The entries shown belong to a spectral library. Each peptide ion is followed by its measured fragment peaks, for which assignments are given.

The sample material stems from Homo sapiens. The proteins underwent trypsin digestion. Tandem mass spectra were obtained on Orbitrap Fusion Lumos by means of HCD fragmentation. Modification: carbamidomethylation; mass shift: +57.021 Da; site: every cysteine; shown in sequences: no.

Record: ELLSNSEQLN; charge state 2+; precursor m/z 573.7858
110.93	3	?
111.44	3	?
116.03	4	y1-NH3+
120.08	25	?
121.36	3	?
127.09	5	?
129.10	12	?
130.09	10	?
133.06	100	y1+
136.08	10	?
141.07	5	?
143.12	5	?
147.11	14	?
169.10	5	?
175.12	15	?
176.11	7	?
185.16	10	?
197.13	12	?
201.12	11	int. LS
202.08	8	int. SN
213.16	8	?
215.14	28	a2+
217.08	7	int. SE
221.13	5	?
225.12	8	b2-H2O+
225.89	5	?
228.14	4	?
229.12	18	y2-NH3+
230.11	5	int. EQ-CO
240.10	5	int. EQ-H2O
242.15	7	int. QL
243.13	19	b2+
246.14	15	y2+
258.11	4	int. EQ
297.15	4	?
310.21	5	?
331.12	4	int. NSE
338.21	9	b3-H2O+
353.18	5	?
356.22	5	b3+
400.14	5	?
401.13	6	?
401.21	4	?
425.24	4	b4-H2O+
446.27	6	?
492.20	4	?
529.19	5	?
539.28	5	b5-H2O+
609.30	5	?
624.26	5	?
625.26	6	?
626.32	11	b6-H2O+
642.28	5	?
644.32	5	b6+
659.33	12	?
755.34	4	?
786.65	5	?
820.40	4	?
998.50	5	?
ID confidence: very high, 99%